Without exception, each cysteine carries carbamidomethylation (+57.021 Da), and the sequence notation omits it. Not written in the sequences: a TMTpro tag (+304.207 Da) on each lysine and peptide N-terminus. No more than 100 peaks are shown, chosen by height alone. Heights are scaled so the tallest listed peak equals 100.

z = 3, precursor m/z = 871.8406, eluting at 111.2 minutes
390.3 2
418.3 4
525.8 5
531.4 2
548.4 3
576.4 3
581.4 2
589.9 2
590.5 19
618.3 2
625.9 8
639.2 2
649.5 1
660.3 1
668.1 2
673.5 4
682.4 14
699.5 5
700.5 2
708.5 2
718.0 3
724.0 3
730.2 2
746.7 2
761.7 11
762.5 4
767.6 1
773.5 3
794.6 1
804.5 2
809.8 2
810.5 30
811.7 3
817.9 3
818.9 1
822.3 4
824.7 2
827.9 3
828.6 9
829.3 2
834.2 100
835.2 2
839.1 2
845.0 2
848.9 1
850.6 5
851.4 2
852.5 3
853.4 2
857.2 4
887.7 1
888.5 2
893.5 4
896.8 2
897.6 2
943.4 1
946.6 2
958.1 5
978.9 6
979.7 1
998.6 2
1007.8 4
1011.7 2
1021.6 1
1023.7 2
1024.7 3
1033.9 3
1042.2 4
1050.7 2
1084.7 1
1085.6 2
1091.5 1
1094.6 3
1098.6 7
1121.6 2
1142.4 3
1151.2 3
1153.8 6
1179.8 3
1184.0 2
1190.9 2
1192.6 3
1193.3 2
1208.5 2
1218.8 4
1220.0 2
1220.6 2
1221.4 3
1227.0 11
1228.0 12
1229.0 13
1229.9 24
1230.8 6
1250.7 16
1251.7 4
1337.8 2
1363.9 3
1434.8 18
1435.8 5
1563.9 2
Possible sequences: {"LLSKEPSPPIDEVINTPR": "high"}
Calculated monoisotopic mass: 2612.5034 Da | Share of listed intensity explained: 34% | Bonds covered: 9 of 17 | From protein: Importin subunit alpha-7 (KPNA6, O60684) | Position in protein: 107-124 | Organism: Homo sapiens
Fragment annotation: 418.3: b1, 590.5: a3 or b5^2, 625.9: y11^2, 682.4: y6-NH3 or b7^2, 699.5: y6, 700.5: y6 iso1, 718.0: y13^2, 810.5: y7-H2O, 811.7: y7-H2O iso1, 828.6: y7, 893.5: b11^2, 958.1: b12^2, 1007.8: b13^2, 1042.2: y16^2, 1098.6: y17^2, 1153.8: y10, 1179.8: b5, 1250.7: y11, 1251.7: y11 iso1, 1363.9: b7, 1434.8: y13, 1435.8: y13 iso1, 1563.9: y14

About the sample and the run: Organism: Homo sapiens. Sample conditions: strain: HEK293T; material: cell lysate, soluble fraction after heating; treatment: thermal gradient 42-62 °C (PISA); fraction: 2. Digestion was done with trypsin. Tandem mass spectra were obtained on Orbitrap Eclipse by means of CID fragmentation. Fragment tolerance: 0.5 m/z.